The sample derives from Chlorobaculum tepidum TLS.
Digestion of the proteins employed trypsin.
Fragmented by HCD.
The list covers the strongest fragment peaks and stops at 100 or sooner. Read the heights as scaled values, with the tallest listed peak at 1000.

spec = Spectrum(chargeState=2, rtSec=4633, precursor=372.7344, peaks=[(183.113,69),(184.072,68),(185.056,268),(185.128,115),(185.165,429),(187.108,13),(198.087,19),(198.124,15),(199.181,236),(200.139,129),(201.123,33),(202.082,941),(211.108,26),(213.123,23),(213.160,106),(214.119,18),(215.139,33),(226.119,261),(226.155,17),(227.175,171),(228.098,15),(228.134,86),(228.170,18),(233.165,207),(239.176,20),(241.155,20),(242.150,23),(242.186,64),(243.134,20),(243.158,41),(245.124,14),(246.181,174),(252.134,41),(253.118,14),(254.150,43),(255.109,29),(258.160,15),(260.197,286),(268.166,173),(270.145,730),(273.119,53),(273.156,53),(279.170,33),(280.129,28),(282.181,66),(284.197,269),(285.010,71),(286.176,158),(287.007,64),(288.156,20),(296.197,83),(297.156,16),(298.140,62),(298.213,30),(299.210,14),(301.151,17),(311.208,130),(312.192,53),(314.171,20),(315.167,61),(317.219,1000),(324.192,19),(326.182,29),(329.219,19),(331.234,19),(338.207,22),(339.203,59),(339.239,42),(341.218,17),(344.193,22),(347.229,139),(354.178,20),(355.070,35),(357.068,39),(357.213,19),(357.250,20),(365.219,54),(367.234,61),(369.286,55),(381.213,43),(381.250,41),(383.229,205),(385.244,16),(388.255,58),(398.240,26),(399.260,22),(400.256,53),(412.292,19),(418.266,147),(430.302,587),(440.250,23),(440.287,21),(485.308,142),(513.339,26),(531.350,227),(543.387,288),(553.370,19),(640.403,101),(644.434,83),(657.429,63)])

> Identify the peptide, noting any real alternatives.
1) SNIIGLK: very strong

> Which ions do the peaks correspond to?
184.072 -> b2-H2O, 185.056 -> b2-NH3, 202.082 -> b2, 242.186 -> y2-H2O, 260.197 -> y2, 284.197 -> internal IIG, 297.156 -> b3-H2O, 298.140 -> b3-NH3, 299.210 -> y3-H2O, 315.167 -> b3, 317.219 -> y3, 329.219 -> y6++, 341.218 -> internal NII, 398.240 -> internal NIIG, 412.292 -> y4-H2O, 430.302 -> y4, 543.387 -> y5, 640.403 -> y6-NH3, 657.429 -> y6